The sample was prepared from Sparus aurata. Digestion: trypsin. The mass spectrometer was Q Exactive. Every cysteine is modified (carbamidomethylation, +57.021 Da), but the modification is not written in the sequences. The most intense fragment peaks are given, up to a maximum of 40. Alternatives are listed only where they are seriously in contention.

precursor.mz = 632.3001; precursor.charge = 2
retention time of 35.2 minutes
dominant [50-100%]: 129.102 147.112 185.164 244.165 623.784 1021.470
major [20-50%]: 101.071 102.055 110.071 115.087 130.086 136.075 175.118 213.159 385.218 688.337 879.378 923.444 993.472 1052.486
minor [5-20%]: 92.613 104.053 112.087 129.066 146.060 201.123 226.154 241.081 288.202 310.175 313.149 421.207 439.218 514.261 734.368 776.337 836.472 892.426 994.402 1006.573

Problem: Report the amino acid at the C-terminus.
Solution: Arginine, R.

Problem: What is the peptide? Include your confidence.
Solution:
  RIDEMMNQAR (99%)

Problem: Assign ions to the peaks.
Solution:
m/z 623.784: precursor-NH3²⁺
m/z 175.118: y(1)
m/z 102.055: Imm-E
m/z 385.218: b(3)
m/z 101.071: Imm-Q
m/z 879.378: y(7)
m/z 104.053: Imm-M
m/z 112.087: Imm-R-NH3
m/z 776.337: b(6)
m/z 514.261: b(4)
m/z 994.402: y(8)

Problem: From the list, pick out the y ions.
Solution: y1, y7 and y8.

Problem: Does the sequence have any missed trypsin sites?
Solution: The peptide has 1, after R1.

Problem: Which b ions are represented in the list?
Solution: b3, b4 and b6.